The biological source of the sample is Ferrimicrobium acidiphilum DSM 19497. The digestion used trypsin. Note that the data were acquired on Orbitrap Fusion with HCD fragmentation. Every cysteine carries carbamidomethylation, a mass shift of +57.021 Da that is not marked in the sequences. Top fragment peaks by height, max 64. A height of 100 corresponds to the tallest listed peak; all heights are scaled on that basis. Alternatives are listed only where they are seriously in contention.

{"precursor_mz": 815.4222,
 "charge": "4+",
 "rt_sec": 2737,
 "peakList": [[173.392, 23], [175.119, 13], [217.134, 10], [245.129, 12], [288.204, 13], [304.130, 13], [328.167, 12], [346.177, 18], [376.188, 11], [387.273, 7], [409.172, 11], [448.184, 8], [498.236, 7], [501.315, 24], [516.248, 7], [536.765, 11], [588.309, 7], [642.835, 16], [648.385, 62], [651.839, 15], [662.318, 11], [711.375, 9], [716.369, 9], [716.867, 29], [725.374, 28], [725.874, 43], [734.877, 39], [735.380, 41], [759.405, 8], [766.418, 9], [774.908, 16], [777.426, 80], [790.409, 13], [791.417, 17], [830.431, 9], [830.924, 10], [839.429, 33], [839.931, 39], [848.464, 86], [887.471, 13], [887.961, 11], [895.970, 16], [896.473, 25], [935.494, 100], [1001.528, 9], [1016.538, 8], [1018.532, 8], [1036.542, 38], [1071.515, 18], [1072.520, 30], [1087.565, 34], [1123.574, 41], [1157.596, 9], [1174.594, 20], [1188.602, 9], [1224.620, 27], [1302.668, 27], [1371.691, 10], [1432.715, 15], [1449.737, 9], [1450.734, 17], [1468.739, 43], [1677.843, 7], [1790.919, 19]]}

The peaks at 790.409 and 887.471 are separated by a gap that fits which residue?
A difference of 97.062 is observed; it matches proline (P), residue mass 97.053.

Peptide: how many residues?
30 amino acid residues.

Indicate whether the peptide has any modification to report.
No modification to report.

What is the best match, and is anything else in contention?
  ASYSGPVKPSLSQFVELPFTSTSAEFNVLR	near certain, 99%

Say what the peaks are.
y8 = 935.494, y7 = 848.464, y6 = 777.426, y5 = 648.385, y13-H2O(2+) = 725.874, y13 = 1468.739, y13(2+)+i = 735.380, y10 = 1123.574, b16(2+)+i = 839.931, y13(2+) = 734.877, y9 = 1036.542, b16(2+) = 839.429, b14-NH3(2+) = 716.867, b14(2+) = 725.374, y11 = 1224.620, b13 = 1302.668, y16-H2O(2+) = 896.473, y4 = 501.315, b17 = 1790.919, internal PFT = 346.177, y14(2+) = 791.417, y13-H2O = 1450.734, b15(2+) = 774.908, b17(2+) = 895.970, b13-H2O(2+) = 642.835, b14-NH3 = 1432.715, b13(2+) = 651.839, b3-H2O = 304.130, y2 = 288.204, b8 = 790.409, b9 = 887.471, y1 = 175.119, internal PFT-H2O = 328.167, internal PF = 245.129, internal FVE = 376.188, b7 = 662.318, b4 = 409.172, internal PF-CO = 217.134, y12 = 1371.691, b14-H2O(2+) = 716.369, b16-H2O(2+) = 830.431, b14 = 1449.737, y9-H2O = 1018.532, b5-H2O = 448.184, b16 = 1677.843, y3 = 387.273

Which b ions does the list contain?
b4, b7, b8, b9, b13, b14, b15, b16 and b17.